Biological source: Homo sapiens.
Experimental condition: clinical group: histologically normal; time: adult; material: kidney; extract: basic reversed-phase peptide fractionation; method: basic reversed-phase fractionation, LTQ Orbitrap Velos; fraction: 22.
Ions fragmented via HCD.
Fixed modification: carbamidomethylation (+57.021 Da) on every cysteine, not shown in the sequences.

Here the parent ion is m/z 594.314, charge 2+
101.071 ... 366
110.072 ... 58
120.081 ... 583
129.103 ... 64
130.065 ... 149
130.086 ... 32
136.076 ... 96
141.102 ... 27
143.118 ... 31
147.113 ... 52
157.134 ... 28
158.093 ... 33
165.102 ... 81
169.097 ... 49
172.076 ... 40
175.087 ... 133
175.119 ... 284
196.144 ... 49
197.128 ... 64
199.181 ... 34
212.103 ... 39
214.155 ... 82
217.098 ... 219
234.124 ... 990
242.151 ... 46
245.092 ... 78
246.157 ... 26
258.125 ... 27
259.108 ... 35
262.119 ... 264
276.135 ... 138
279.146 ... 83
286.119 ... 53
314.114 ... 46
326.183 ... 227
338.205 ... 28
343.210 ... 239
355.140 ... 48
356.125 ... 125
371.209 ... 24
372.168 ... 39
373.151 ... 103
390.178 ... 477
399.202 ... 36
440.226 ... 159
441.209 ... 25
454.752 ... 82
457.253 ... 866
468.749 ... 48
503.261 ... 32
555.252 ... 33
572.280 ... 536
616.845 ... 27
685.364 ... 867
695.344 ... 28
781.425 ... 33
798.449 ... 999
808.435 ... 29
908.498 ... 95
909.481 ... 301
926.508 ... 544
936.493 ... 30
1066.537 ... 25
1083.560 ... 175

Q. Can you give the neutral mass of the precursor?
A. 1186.613 Da, from (m/z − 1.00728) × 2.

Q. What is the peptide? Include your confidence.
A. NFQLLDNPAR [confident, 99%]

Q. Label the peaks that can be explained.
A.
ion	m/z
immonium Q	101.071
immonium F	120.081
int PA-CO	141.102
y(1)-NH3	158.093
int PA	169.097
y(1)	175.119
int NP	212.103
int QL-CO	214.155
a(2)	234.124
int QL	242.151
b(2)-NH3	245.092
y(2)	246.157
b(2)	262.119
int FQ	276.135
y(3)-NH3	326.183
y(3)	343.210
b(3)-H2O	372.168
b(3)-NH3	373.151
b(3)	390.178
y(4)-NH3	440.226
y(8)-H2O++	454.752
y(4)	457.253
b(4)	503.261
y(5)-NH3	555.252
y(5)	572.280
y(6)	685.364
y(7)-NH3	781.425
y(7)	798.449
y(8)-H2O	908.498
y(8)-NH3	909.481
y(8)	926.508

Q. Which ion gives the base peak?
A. It is y(7) at m/z 798.449: the last 7 residues (LLDNPAR), charge 1+.

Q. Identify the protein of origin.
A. 26S proteasome non-ATPase regulatory subunit 1 (PSMD1, Q99460), residues 874 to 883.

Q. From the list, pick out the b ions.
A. b2, b3 and b4.

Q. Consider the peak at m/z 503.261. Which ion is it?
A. The annotation at m/z 503.261 is b(4), which stands for the first 4 residues (NFQL), charge 1+.